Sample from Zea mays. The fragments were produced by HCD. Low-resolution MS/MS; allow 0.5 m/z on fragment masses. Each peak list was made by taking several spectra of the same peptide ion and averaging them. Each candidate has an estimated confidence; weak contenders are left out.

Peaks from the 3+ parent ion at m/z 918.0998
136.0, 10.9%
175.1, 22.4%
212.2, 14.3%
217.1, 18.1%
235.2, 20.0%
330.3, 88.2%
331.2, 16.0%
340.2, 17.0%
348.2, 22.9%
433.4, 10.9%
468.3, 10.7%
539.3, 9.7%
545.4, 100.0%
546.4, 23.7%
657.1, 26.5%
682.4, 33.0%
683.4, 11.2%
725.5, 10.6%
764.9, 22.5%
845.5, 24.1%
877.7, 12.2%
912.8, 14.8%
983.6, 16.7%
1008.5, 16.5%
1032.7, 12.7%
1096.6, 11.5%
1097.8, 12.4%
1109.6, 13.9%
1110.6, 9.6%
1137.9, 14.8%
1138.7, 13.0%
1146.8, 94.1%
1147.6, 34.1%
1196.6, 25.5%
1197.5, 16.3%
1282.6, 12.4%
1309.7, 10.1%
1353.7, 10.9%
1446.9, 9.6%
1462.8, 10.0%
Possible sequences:
- FSLLPNQQAADEELSTYYHPGTDR: confident
Theoretical neutral mass: 2751.2776 Da
Intensity explained: 69%
Fragment ions: {"136.0": "imm Y", "175.1": "y1", "217.1": "b2-H2O", "235.2": "b2", "330.3": "b3-H2O", "348.2": "b3", "433.4": "a4", "545.4": "y5", "546.4": "y5 M+1", "682.4": "y6", "683.4": "y6 M+1", "764.9": "y20^3", "845.5": "y7", "877.7": "y15^2", "1008.5": "y8", "1109.6": "y9", "1110.6": "y9 M+1", "1146.8": "y20^2", "1196.6": "y10", "1197.5": "y10 M+1", "1309.7": "y11"}